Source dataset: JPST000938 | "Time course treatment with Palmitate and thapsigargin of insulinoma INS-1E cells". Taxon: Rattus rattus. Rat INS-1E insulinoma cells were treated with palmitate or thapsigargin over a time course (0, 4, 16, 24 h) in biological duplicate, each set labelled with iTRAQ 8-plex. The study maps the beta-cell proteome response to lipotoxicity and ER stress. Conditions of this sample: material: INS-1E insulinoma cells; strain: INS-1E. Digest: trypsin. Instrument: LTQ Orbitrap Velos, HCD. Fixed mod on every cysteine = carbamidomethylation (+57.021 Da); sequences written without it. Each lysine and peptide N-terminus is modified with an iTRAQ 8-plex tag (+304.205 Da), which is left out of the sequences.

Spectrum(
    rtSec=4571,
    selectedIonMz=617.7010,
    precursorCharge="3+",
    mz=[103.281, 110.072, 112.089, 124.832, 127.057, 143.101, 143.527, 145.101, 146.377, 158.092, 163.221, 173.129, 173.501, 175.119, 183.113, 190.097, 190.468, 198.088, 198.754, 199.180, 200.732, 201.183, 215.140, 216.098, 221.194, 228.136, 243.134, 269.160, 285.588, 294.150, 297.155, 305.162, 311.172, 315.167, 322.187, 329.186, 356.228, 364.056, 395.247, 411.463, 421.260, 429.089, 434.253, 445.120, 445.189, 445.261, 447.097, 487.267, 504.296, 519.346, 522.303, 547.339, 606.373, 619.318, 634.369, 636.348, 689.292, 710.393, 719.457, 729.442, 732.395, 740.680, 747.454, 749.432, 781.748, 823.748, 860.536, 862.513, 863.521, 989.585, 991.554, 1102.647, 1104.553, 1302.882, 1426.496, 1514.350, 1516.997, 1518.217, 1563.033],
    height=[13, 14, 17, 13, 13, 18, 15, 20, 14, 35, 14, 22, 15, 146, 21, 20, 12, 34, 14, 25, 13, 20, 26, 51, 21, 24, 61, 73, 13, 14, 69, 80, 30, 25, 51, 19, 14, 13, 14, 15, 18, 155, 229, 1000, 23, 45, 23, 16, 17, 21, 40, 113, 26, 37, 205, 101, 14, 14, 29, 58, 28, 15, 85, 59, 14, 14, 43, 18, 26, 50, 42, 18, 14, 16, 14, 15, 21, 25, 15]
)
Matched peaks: 175.12 y1+ | 322.19 y2+ | 421.26 y3+ | 522.30 y4+ | 636.35 y5+ | 749.43 y6+ | 862.51 y7+ | 991.55 y8+ | 434.25 b1+ | 547.34 b2+ | 634.37 b3+ | 747.45 b4+ | 860.54 b5+ | 989.59 b6+ | 158.09 y1-NH3+ | 305.16 y2-NH3+ | 504.30 y4-H2O+ | 619.32 y5-NH3+ | 732.40 y6-NH3+ | 729.44 b4-H2O+ | 519.35 a2+ | 606.37 a3+ | 719.46 a4+ | 297.16 internal NTV-H2O | 311.17 internal LNT-H2O | 315.17 internal NTV | 329.19 internal LNT | 112.09 imm R-NH3
Proposed sequence: ELSILELLNTVFR (99%)
Precursor error: -0.4 ppm | Bonds covered: 12 of 12 | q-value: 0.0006 | Neutral mass: 1850.081 Da | Residues whose order the peaks leave open: none